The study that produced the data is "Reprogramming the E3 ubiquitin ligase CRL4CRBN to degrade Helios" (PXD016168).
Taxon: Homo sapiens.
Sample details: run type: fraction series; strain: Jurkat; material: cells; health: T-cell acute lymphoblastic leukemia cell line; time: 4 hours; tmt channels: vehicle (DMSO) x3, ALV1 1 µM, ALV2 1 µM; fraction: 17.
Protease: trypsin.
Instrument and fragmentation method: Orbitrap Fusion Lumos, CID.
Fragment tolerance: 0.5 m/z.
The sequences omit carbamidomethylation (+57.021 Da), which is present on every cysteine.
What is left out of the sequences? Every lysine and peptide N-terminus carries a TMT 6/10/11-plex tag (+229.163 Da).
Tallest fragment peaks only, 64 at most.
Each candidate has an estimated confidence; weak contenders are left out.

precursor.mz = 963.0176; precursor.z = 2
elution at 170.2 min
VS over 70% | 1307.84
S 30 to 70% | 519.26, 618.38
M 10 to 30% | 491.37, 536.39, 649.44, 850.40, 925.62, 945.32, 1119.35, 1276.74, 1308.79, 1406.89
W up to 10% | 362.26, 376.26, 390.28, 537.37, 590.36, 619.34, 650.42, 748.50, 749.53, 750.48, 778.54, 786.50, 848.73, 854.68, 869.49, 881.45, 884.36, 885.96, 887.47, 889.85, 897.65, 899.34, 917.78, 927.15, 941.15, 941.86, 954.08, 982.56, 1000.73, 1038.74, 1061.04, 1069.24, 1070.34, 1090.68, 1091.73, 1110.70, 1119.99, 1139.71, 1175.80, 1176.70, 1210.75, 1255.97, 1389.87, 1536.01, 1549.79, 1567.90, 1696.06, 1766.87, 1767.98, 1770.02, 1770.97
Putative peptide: CEVPATLFEICK
Est. probability: 0.99
Elemental formula: C80[13C]8H143N17[15N]2O24S2; Monoisotopic mass: 1924.0204 Da; Explained intensity: 67%; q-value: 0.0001; Observed mass: 1924.021 Da
Peak labels:
362.26,a1
376.26,y1
390.28,b1
491.37,a2
519.26,b2
536.39,y2
537.37,y2 13C
590.36,a3
618.38,b3
619.34,b3 13C
649.44,y3
650.42,y3 13C
778.54,y4
786.50,b5
869.49,b6-18
887.47,b6
925.62,y5
954.08,prec-18^2+
982.56,b7-18
1000.73,b7
1038.74,y6
1139.71,y7
1210.75,y8
1276.74,b9
1307.84,y9
1308.79,y9 13C
1406.89,y10
1536.01,y11
1549.79,b11